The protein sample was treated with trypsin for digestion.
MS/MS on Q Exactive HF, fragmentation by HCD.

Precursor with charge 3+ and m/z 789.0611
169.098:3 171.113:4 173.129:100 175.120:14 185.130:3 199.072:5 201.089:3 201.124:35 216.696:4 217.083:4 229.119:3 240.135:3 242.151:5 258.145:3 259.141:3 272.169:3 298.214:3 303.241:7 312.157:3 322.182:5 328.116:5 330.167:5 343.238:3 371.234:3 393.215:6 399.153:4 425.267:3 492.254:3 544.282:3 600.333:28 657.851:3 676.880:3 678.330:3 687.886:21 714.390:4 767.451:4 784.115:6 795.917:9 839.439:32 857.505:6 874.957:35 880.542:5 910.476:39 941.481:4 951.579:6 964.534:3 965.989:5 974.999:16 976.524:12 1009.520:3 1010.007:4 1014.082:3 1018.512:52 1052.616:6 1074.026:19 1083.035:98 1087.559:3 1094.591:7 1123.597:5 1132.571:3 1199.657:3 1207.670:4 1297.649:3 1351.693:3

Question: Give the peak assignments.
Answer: 173.129 [a2], 175.120 [y1], 199.072 [internal ES-18], 201.089 [internal EA], 201.124 [b2], 217.083 [internal ES], 229.119 [internal VE], 242.151 [internal QI], 259.141 [y2-17], 312.157 [b3-18], 330.167 [b3], 600.333 [y9(2+)], 657.851 [y10(2+)], 714.390 [y11(2+)], 795.917 [y12(2+)], 839.439 [y13(2+)], 874.957 [y14(2+)], 910.476 [y15(2+)], 941.481 [y7-17], 965.989 [y16-18(2+)], 974.999 [y16(2+)], 1010.007 [y17-17(2+)], 1018.512 [y17(2+)], 1074.026 [y18-18(2+)], 1083.035 [y18(2+)], 1132.571 [y19(2+)], 1199.657 [y9]

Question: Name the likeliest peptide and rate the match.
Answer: TVESEAASYLDQISRYYITR
Probability: 0.99